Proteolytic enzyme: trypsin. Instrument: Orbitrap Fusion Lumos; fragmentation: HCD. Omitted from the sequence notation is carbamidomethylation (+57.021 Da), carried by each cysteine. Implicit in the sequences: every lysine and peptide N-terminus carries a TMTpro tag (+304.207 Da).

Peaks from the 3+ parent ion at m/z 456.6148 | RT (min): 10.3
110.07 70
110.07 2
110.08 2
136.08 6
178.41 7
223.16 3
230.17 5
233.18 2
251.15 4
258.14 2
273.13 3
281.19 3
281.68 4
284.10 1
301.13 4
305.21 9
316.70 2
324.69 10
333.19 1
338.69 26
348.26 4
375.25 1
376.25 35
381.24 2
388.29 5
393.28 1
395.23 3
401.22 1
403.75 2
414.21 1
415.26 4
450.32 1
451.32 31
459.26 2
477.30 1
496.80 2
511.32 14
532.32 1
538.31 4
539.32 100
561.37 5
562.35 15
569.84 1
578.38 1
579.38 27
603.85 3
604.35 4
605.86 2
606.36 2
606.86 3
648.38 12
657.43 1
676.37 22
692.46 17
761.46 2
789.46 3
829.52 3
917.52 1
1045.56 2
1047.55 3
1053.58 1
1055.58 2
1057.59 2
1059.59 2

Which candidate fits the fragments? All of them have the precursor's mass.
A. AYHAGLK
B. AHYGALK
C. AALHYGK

The answer is AYHAGLK, option A.

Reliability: 90%
Ions assigned:
imm. H: 110.07
imm. Y: 136.08
internal-YH-CO: 273.13
internal-YH: 301.13
cleaved tag: 305.21
b3++: 338.69
a1: 348.26
b1: 376.25
y5++: 415.26
y1: 451.32
b6++: 459.26
y6++: 496.80
a2: 511.32
b2: 539.32
a3: 648.38
b3: 676.37
y4: 692.46
y5: 829.52
b6: 917.52